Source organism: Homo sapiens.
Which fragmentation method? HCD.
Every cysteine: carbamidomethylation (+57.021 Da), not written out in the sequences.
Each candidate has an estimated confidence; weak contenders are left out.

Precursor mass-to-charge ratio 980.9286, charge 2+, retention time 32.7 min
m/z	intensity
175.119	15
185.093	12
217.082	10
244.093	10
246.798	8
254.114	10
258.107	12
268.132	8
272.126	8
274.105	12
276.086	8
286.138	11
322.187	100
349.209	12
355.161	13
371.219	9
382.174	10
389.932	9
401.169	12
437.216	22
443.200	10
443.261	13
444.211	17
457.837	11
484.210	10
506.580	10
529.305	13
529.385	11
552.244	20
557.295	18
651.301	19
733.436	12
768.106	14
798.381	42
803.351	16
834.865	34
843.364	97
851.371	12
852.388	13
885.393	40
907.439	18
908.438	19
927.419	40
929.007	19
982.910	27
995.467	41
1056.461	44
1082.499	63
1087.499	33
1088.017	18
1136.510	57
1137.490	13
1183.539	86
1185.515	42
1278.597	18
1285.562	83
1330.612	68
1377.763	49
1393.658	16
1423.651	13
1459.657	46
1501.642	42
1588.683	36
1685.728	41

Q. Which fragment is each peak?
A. 175.119 y1 | 185.093 int. PS | 217.082 int. SE | 254.114 int. PSS-18 | 258.107 b3-18 | 272.126 int. PSS | 286.138 int. STP | 322.187 y2 | 355.161 b4-18 | 401.169 int. PSSE | 437.216 y3 | 552.244 y4 | 651.301 y5 | 798.381 y6 | 834.865 y14-17^2+ | 843.364 y14^2+ | 885.393 y15-17^2+ | 927.419 y7 | 1056.461 y8 | 1285.562 y10 | 1501.642 y12 | 1588.683 y13 | 1685.728 y14

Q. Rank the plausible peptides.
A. SSTPSSETQEEFVDDFR
Estimated confidence: firm, 99%
Next best: none in contention

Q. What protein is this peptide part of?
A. CAP-Gly domain-containing linker protein 1 (CLIP1, P30622), residues 43 to 59.

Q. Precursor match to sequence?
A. The computed m/z is 980.9240; the error is therefore +4.7 ppm.

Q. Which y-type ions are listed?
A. y1, y2, y3, y4, y5, y6, y7, y8, y10, y12, y13 and y14.

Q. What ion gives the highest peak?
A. The peak at m/z 322.187 comes from y2, that is, the last 2 residues (FR), charge 1+.